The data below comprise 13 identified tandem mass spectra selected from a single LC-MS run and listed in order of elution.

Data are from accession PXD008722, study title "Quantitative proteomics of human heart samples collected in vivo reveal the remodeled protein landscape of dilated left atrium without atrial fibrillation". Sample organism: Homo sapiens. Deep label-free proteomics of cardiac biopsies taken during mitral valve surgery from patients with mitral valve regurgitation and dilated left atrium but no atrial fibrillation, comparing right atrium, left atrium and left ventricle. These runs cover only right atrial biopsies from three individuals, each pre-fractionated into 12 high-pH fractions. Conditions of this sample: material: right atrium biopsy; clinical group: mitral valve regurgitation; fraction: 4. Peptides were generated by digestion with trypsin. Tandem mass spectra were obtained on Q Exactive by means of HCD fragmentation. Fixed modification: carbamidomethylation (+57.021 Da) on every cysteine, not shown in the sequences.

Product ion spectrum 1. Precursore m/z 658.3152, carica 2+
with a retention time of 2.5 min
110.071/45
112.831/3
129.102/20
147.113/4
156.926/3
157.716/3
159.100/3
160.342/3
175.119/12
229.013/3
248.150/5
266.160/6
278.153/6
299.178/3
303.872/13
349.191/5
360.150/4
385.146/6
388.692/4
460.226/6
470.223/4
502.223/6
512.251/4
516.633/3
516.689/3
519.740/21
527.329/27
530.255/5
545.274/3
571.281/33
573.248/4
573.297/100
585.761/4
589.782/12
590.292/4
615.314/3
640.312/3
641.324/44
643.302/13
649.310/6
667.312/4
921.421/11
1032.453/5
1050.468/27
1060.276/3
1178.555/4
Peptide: HKETGNHYAMK
Probability correct: 0.99
Error: +1.5 ppm
Share of listed intensity explained: 36%
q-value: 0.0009
Residues the ladder does not order: T4-N6
Interpreted peaks:
110.07	imm. H
129.10	y(1)-18
147.11	y(1)
248.15	b(2)-18
266.16	b(2)
278.15	y(2)
349.19	y(3)
512.25	y(4)
519.74	b(9)(2+)
589.78	y(10)(2+)
649.31	y(5)
667.31	b(6)
921.42	y(8)
1032.45	y(9)-18
1050.47	y(9)
1178.56	y(10)

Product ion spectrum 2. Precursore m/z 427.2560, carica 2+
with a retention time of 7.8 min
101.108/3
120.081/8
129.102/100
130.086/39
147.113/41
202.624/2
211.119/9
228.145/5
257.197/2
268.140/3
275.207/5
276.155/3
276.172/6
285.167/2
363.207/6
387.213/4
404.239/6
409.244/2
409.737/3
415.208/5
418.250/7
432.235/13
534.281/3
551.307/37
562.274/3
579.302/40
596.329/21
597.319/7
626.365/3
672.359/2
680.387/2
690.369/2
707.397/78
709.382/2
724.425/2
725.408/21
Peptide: ARGFFKK
Probability correct: 0.99
Error: +0.5 ppm
Share of listed intensity explained: 84%
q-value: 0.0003
Residues the ladder does not order: A1-R2
Interpreted peaks:
101.11	imm. K
120.08	imm. F
129.10	y(1)-18
130.09	y(1)-17
147.11	y(1)
211.12	b(2)-17
228.15	b(2)
257.20	y(2)-18
268.14	b(3)-17
275.21	y(2)
276.17	internal FK
285.17	b(3)
404.24	a(4)
415.21	b(4)-17
418.25	precursor-18(2+)
432.24	b(4)
551.31	a(5)
562.27	b(5)-17
579.30	b(5)
626.37	y(5)
690.37	b(6)-17
707.40	b(6)

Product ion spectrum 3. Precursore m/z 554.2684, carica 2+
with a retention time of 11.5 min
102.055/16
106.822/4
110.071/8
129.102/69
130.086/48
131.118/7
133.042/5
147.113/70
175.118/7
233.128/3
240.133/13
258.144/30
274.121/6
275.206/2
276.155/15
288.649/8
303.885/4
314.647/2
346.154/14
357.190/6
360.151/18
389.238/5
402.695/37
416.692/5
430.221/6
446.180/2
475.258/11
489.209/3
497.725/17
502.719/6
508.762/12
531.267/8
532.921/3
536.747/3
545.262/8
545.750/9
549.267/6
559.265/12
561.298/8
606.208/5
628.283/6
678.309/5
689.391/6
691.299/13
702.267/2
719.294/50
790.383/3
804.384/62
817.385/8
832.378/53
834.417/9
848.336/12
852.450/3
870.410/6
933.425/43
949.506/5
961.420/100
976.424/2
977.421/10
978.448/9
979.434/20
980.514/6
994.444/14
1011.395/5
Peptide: LCRECLEK
Probability correct: 0.99
Error: +0.9 ppm
Share of listed intensity explained: 75%
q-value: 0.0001
Residues the ladder does not order: none
Interpreted peaks:
102.06	imm. E
129.10	y(1)-18
130.09	y(1)-17
133.04	imm. C(cam)
147.11	y(1)
258.14	y(2)-18
274.12	b(2)
276.16	y(2)
360.15	b(5)(2+)
389.24	y(3)
416.69	b(6)(2+)
430.22	b(3)
446.18	internal CRE
489.21	y(7)-17(2+)
497.73	y(7)(2+)
531.27	a(4)
545.26	precursor-18(2+)
545.75	precursor-17(2+)
549.27	y(4)
559.27	b(4)
606.21	internal CREC
678.31	y(5)
691.30	a(5)
702.27	b(5)-17
719.29	b(5)
804.38	a(6)
817.39	y(6)-17
832.38	b(6)
834.42	y(6)
933.43	a(7)
961.42	b(7)
976.42	y(7)-18
977.42	y(7)-17
994.44	y(7)

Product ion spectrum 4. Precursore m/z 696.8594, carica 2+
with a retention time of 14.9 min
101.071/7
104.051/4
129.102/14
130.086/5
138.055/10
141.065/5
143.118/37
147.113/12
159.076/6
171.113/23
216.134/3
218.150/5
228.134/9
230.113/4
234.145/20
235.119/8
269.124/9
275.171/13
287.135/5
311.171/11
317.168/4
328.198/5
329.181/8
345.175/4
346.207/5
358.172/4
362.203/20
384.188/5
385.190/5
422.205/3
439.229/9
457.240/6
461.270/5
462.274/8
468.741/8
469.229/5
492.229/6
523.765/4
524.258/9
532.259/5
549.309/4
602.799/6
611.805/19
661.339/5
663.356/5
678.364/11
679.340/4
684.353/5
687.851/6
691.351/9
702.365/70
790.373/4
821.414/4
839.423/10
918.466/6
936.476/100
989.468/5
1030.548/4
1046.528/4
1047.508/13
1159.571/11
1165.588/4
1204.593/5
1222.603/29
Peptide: AVGTQPHPLEESK
Probability correct: 0.99
Error: -0.2 ppm
Share of listed intensity explained: 81%
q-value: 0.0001
Residues the ladder does not order: P8-L9
Interpreted peaks:
101.07	imm. Q
129.10	y(1)-18
130.09	y(1)-17
141.07	internal GT-18
143.12	a(2)
147.11	y(1)
159.08	internal GT
171.11	b(2)
216.13	y(2)-18
228.13	b(3)
230.11	internal TQ
234.15	y(2)
235.12	internal PH
269.12	internal GTQ-18
287.14	internal GTQ
311.17	b(4)-18
329.18	b(4)
345.18	y(3)-18
384.19	internal GTQP
439.23	b(5)-18
457.24	b(5)
468.74	y(8)(2+)
469.23	internal PLEE
492.23	y(4)
523.77	y(9)-18(2+)
524.26	y(9)-17(2+)
602.80	y(11)-18(2+)
611.81	y(11)(2+)
661.34	y(12)(2+)
663.36	a(7)
684.35	y(6)-18
687.85	precursor-18(2+)
691.35	b(7)
702.37	y(6)
821.41	y(7)-18
839.42	y(7)
918.47	y(8)-18
936.48	y(8)
1046.53	y(9)-18
1047.51	y(9)-17
1159.57	b(11)
1165.59	y(10)
1204.59	y(11)-18
1222.60	y(11)

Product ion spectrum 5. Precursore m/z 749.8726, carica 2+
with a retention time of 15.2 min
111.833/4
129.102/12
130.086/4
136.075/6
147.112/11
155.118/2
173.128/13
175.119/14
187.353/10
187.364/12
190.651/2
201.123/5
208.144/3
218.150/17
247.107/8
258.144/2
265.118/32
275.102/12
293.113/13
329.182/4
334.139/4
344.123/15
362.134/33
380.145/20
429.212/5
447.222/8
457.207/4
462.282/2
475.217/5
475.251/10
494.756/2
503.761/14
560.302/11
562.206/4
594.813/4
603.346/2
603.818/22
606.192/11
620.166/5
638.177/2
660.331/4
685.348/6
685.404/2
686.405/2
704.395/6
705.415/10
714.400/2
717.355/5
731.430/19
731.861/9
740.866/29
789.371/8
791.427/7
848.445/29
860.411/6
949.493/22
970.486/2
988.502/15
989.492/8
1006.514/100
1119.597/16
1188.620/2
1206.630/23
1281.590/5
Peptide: EYSIGTGSTKQEAK
Probability correct: 0.99
Error: -0.3 ppm
Share of listed intensity explained: 72%
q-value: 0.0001
Residues the ladder does not order: Q11-E12
Interpreted peaks:
129.10	y(1)-18
130.09	y(1)-17
136.08	imm. Y
147.11	y(1)
201.12	y(2)-17
218.15	y(2)
258.14	internal SIG
265.12	a(2)
275.10	b(2)-18
293.11	b(2)
329.18	y(3)-18
362.13	b(3)-18
380.15	b(3)
475.22	b(4)-18
475.25	y(4)
494.76	y(10)-18(2+)
503.76	y(10)(2+)
560.30	y(11)(2+)
594.81	y(12)-18(2+)
603.35	y(5)
603.82	y(12)(2+)
685.35	y(13)(2+)
704.40	y(6)
740.87	precursor-18(2+)
791.43	y(7)
848.45	y(8)
949.49	y(9)
988.50	y(10)-18
989.49	y(10)-17
1006.51	y(10)
1119.60	y(11)
1188.62	y(12)-18
1206.63	y(12)
1281.59	b(12)

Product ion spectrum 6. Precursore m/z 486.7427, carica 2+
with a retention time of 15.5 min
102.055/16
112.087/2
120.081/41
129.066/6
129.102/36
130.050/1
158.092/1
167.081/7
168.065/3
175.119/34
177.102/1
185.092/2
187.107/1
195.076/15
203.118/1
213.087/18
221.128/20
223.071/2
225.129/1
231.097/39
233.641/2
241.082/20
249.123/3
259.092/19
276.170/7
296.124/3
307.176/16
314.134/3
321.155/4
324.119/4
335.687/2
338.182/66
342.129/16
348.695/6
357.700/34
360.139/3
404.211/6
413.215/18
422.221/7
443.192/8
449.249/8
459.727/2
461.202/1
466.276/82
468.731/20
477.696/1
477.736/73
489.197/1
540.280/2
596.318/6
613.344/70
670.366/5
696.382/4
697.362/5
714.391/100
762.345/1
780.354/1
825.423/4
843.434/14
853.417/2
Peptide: EETFKYR
Probability correct: 0.99
Error: -0.4 ppm
Share of listed intensity explained: 83%
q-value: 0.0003
Residues the ladder does not order: none
Interpreted peaks:
102.06	a(1)
112.09	imm. R-17
120.08	imm. F
158.09	y(1)-17
175.12	y(1)
221.13	internal TF-28
231.10	a(2)
241.08	b(2)-18
249.12	internal TF
259.09	b(2)
276.17	internal FK
307.18	y(4)(2+)
321.16	y(2)-17
338.18	y(2)
342.13	b(3)-18
348.70	y(5)-18(2+)
357.70	y(5)(2+)
360.14	b(3)
413.22	y(6)-18(2+)
422.22	y(6)(2+)
449.25	y(3)-17
466.28	y(3)
477.74	precursor-18(2+)
489.20	b(4)-18
540.28	internal TFKY
596.32	y(4)-17
613.34	y(4)
696.38	y(5)-18
697.36	y(5)-17
714.39	y(5)
780.35	b(6)-18
825.42	y(6)-18
843.43	y(6)

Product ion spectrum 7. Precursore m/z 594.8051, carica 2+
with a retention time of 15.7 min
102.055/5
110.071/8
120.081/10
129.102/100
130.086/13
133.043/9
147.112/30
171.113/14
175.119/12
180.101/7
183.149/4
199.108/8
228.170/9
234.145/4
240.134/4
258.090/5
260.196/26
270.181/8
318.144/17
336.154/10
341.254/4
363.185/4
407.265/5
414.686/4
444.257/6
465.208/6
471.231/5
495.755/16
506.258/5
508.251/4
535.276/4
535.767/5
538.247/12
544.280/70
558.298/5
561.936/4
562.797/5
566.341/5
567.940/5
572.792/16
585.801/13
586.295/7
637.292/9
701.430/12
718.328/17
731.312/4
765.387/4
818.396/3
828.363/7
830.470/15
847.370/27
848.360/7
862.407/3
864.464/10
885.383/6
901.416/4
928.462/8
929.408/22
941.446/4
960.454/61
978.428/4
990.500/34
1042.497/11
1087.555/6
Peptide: TPCEGRVELK
Probability correct: 0.99
Error: -1.0 ppm
Share of listed intensity explained: 54%
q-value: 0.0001
Residues the ladder does not order: G5-E8
Interpreted peaks:
102.06	imm. E
129.10	y(1)-18
130.09	y(1)-17
133.04	imm. C(cam)
147.11	y(1)
171.11	a(2)
199.11	b(2)
260.20	y(2)
465.21	b(8)(2+)
495.76	y(8)(2+)
535.28	y(9)-18(2+)
535.77	y(9)-17(2+)
544.28	y(9)(2+)
585.80	precursor-18(2+)
586.30	precursor-17(2+)
701.43	y(6)
830.47	y(7)
901.42	a(8)
929.41	b(8)
990.50	y(8)
1042.50	b(9)
1087.56	y(9)

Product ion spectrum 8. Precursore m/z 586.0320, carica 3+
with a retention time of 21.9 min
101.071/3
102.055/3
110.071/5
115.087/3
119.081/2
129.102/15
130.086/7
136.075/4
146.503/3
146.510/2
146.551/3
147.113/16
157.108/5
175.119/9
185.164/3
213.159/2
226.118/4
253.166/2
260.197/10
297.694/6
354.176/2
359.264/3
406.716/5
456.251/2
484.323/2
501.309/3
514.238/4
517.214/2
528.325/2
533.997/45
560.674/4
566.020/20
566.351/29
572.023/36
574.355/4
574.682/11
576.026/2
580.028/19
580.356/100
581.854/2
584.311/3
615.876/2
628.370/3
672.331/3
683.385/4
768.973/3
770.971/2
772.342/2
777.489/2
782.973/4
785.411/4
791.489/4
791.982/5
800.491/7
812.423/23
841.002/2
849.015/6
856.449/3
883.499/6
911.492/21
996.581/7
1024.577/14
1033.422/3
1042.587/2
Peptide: RIAPRPASGPIRPIVR
Probability correct: 0.90
Error: -0.1 ppm
Share of listed intensity explained: 39%
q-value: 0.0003
Residues the ladder does not order: I2-R5, P6-R12, P13-V15
Interpreted peaks:
157.11	y(1)-18
175.12	y(1)
253.17	b(2)-17
297.69	b(5)(2+)
484.32	y(4)
534.00	y(15)(3+)
580.03	precursor-18(3+)
580.36	precursor-17(3+)
581.85	y(11)(2+)
628.37	b(12)-17(2+)
782.97	b(15)-17(2+)
791.49	b(15)(2+)
791.98	y(15)-17(2+)
800.49	y(15)(2+)

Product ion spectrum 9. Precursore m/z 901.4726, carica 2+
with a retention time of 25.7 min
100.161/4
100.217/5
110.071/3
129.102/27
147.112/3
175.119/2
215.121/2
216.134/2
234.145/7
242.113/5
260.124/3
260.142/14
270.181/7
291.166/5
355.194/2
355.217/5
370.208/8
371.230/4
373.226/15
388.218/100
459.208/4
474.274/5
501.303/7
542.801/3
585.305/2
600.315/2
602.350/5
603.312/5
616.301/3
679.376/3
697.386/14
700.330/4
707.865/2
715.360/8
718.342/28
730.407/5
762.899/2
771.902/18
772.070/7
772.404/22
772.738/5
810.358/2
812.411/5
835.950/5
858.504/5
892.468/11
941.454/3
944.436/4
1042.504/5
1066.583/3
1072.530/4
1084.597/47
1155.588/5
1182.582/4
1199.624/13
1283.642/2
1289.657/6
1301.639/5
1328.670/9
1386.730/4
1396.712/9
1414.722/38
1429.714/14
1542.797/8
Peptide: MKLTEDPEKQTLPGSK
Probability correct: 0.99
Error: +0.8 ppm
Share of listed intensity explained: 87%
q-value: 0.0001
Residues the ladder does not order: P7-E8
Interpreted peaks:
129.10	y(1)-18
147.11	y(1)
216.13	y(2)-18
234.15	y(2)
242.11	internal PGS
260.14	b(2)
291.17	y(3)
355.19	internal PEK
355.22	b(3)-18
370.21	y(4)-18
373.23	b(3)
388.22	y(4)
459.21	internal LTED
474.27	b(4)
501.30	y(5)
542.80	y(10)(2+)
585.31	b(5)-18
600.32	y(11)(2+)
602.35	y(6)
603.31	b(5)
697.39	internal PEKQTL
700.33	b(6)-18
707.87	b(12)(2+)
715.36	y(13)(2+)
718.34	b(6)
730.41	y(7)
762.90	y(14)-18(2+)
771.90	y(14)(2+)
772.40	y(14)(2+)+i
835.95	y(15)(2+)
858.50	y(8)
892.47	precursor-18(2+)
944.44	b(8)
1066.58	y(10)-18
1072.53	b(9)
1084.60	y(10)
1182.58	b(10)-18
1199.62	y(11)
1301.64	b(11)
1328.67	y(12)
1386.73	a(12)
1396.71	b(12)-18
1414.72	b(12)
1429.71	y(13)
1542.80	y(14)

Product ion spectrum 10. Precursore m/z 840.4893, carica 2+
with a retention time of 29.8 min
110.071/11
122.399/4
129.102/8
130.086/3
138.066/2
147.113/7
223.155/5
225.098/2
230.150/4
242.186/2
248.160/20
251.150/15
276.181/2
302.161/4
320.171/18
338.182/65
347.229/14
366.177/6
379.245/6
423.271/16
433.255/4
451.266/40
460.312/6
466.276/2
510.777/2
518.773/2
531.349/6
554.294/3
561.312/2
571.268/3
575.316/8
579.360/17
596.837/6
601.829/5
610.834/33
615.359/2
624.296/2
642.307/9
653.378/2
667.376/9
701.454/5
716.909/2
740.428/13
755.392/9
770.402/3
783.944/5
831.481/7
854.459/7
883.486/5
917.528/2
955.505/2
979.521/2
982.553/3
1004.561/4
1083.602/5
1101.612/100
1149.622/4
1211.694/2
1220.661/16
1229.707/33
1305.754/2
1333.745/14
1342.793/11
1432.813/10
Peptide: LSHLKPSSEGLAIVTK
Probability correct: 0.99
Error: +1.4 ppm
Share of listed intensity explained: 88%
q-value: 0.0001
Residues the ladder does not order: S8-E9
Interpreted peaks:
110.07	imm. H
129.10	y(1)-18
130.09	y(1)-17
147.11	y(1)
223.16	internal HL-28
225.10	internal SH
230.15	y(2)-18
242.19	internal LK
248.16	y(2)
251.15	internal HL
320.17	b(3)-18
338.18	b(3)
347.23	y(3)
379.25	internal HLK
423.27	a(4)
433.26	b(4)-18
451.27	b(4)
460.31	y(4)
466.28	internal SHLK
518.77	b(10)(2+)
531.35	y(5)
571.27	internal PSSEGL
575.32	b(11)(2+)
579.36	b(5)
601.83	b(12)-18(2+)
610.83	b(12)(2+)
615.36	y(12)(2+)
667.38	b(13)(2+)
701.45	y(7)
716.91	b(14)(2+)
740.43	y(14)(2+)
783.94	y(15)(2+)
831.48	precursor-18(2+)
917.53	y(9)
979.52	b(9)
1004.56	y(10)
1083.60	y(11)-18
1101.61	y(11)
1149.62	b(11)
1211.69	y(12)-18
1220.66	b(12)
1229.71	y(12)
1305.75	a(13)
1333.75	b(13)
1342.79	y(13)
1432.81	b(14)

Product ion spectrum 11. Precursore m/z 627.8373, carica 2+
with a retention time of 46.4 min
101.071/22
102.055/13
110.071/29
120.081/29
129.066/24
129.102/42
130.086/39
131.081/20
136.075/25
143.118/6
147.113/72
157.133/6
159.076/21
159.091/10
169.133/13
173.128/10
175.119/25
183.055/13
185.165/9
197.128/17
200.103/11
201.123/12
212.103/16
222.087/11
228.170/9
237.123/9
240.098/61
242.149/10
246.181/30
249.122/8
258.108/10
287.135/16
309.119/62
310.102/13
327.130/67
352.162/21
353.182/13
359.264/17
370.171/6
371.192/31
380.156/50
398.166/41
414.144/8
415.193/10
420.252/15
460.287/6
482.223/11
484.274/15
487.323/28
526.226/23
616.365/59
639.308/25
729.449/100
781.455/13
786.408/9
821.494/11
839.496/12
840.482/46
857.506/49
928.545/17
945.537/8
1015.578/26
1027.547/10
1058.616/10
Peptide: [-17.0265]-QQSAQLEQLVK
Probability correct: 0.99
Error: -1.2 ppm
Share of listed intensity explained: 76%
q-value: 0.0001
Residues the ladder does not order: Q1-Q2
Interpreted peaks:
101.07	imm. Q
102.06	imm. E
129.10	y(1)-18
130.09	y(1)-17
131.08	internal SA-28
147.11	y(1)
159.08	internal SA
200.10	internal AQ
212.10	a(2)
222.09	b(2)-18
228.17	y(2)-18
240.10	b(2)
242.15	internal QL
246.18	y(2)
258.11	internal EQ
287.14	internal QSA
309.12	b(3)-18
310.10	b(3)-17
327.13	b(3)
353.18	internal QLE-18
359.26	y(3)
370.17	a(4)
371.19	internal QLE
380.16	b(4)-18
398.17	b(4)
415.19	internal QSAQ
420.25	y(7)-18(2+)
484.27	internal LEQL
487.32	y(4)
526.23	b(5)
616.37	y(5)
639.31	b(6)
729.45	y(6)
839.50	y(7)-18
840.48	y(7)-17
857.51	y(7)
928.55	y(8)
1015.58	y(9)

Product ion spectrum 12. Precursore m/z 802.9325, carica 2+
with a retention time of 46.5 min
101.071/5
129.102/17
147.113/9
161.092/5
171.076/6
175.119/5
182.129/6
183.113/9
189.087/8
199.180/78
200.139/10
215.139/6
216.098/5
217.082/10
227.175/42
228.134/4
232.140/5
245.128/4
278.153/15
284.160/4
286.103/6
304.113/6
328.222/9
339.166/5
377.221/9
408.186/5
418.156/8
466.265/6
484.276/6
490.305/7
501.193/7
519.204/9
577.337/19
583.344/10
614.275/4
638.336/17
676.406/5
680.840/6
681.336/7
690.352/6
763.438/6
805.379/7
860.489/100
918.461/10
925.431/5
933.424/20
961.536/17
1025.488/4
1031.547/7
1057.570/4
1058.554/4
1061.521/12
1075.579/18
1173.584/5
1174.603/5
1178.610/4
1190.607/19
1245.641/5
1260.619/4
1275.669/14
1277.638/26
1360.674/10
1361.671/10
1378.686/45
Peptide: LITSDNTPSVSLVMK
Probability correct: 0.99
Error: +0.8 ppm
Share of listed intensity explained: 73%
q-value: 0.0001
Residues the ladder does not order: none
Interpreted peaks:
129.10	y(1)-18
147.11	y(1)
161.09	internal TS-28
171.08	internal TS-18
189.09	internal TS
199.18	a(2)
215.14	internal IT
216.10	internal NT
227.18	b(2)
278.15	y(2)
284.16	internal PSV
286.10	internal TSD-18
304.11	internal TSD
328.22	b(3)
377.22	y(3)
418.16	internal TSDN
484.28	internal PSVSL
490.31	y(4)
577.34	y(5)
583.34	internal PSVSLV
676.41	y(6)
680.84	y(13)-18(2+)
681.34	y(13)-17(2+)
763.44	y(7)
860.49	y(8)
961.54	y(9)
1057.57	y(10)-18
1058.55	y(10)-17
1075.58	y(10)
1173.58	y(11)-17
1190.61	y(11)
1260.62	y(12)-17
1277.64	y(12)
1360.67	y(13)-18
1361.67	y(13)-17
1378.69	y(13)

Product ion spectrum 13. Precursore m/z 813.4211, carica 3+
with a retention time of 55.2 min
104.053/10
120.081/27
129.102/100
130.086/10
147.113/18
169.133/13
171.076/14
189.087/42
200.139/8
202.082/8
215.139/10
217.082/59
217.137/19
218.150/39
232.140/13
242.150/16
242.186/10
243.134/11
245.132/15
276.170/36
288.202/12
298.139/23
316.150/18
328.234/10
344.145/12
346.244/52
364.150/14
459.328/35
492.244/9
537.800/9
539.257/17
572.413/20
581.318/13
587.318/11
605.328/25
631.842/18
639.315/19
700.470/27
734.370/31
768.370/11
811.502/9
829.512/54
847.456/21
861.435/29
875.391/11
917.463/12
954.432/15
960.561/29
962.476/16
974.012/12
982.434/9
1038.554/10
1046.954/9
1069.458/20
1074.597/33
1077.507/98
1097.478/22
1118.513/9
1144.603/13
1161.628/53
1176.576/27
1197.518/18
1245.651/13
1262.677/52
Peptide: SEFKLELDDVTSNMEQIIKAK
Probability correct: 0.99
Error: +0.2 ppm
Share of listed intensity explained: 83%
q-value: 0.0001
Residues the ladder does not order: S1-E2
Interpreted peaks:
104.05	imm. M
120.08	imm. F
129.10	y(1)-18
130.09	y(1)-17
147.11	y(1)
189.09	a(2)
200.14	y(2)-18
202.08	internal SN
215.14	internal LE-28
217.08	b(2)
218.15	y(2)
242.15	internal QI
242.19	internal KL
243.13	internal LE
276.17	internal FK
298.14	internal DVT-18
316.15	internal DVT
328.23	y(3)-18
344.15	internal LDD
346.24	y(3)
364.15	b(3)
459.33	y(4)
492.24	b(4)
537.80	y(9)(2+)
539.26	b(9)(2+)
572.41	y(5)
581.32	y(10)(2+)
587.32	b(5)-18
605.33	b(5)
631.84	y(11)(2+)
639.32	b(11)(2+)
700.47	y(6)
734.37	b(6)
811.50	y(7)-18
829.51	y(7)
847.46	b(7)
917.46	y(16)(2+)
960.56	y(8)
962.48	b(8)
974.01	y(17)(2+)
1074.60	y(9)
1077.51	b(9)
1144.60	y(10)-17
1161.63	y(10)
1176.58	b(10)
1245.65	y(11)-17
1262.68	y(11)